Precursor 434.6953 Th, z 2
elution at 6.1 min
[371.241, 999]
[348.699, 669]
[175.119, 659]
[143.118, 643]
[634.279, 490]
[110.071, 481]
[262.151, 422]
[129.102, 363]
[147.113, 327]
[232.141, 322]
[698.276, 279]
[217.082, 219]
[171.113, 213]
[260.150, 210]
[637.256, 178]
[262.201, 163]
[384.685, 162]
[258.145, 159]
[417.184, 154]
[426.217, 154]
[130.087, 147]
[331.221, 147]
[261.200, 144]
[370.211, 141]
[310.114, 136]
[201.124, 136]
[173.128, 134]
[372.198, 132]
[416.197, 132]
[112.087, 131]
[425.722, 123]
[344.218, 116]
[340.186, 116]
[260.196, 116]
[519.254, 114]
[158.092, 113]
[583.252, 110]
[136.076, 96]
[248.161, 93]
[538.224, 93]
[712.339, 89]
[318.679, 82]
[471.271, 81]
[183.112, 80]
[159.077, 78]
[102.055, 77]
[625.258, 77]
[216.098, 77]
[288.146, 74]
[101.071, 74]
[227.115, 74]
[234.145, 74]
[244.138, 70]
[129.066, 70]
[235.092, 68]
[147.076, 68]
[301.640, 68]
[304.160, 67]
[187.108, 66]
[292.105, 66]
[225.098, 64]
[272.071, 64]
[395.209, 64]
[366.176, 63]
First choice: AVDSSSM(+15.99)R, probability 0.90
Modified residues: oxidation on M7
Elemental formula: C32H57N11O15S
Calculated monoisotopic mass: 867.3756 Da
Precursor mass error: +0.5 ppm
Intensity explained: 25%
Bond coverage: 3 of 7
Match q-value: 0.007
Precursor neutral mass: 867.376 Da
Peak annotations: 175.12 -> y1, 143.12 -> a2, 634.28 -> y6-CH4SO, 698.28 -> y6, 171.11 -> b2, 258.15 -> a3, 112.09 -> imm. R-NH3, 519.25 -> y5-CH4SO, 158.09 -> y1-NH3, 583.25 -> y5

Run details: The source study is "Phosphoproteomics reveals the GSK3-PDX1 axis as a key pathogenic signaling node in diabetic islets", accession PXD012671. Species listed for the study: Homo sapiens and Mus musculus. Experimental condition: material: pancreatic islets. Digestion: trypsin. Fragmentation: HCD; instrument: Q Exactive.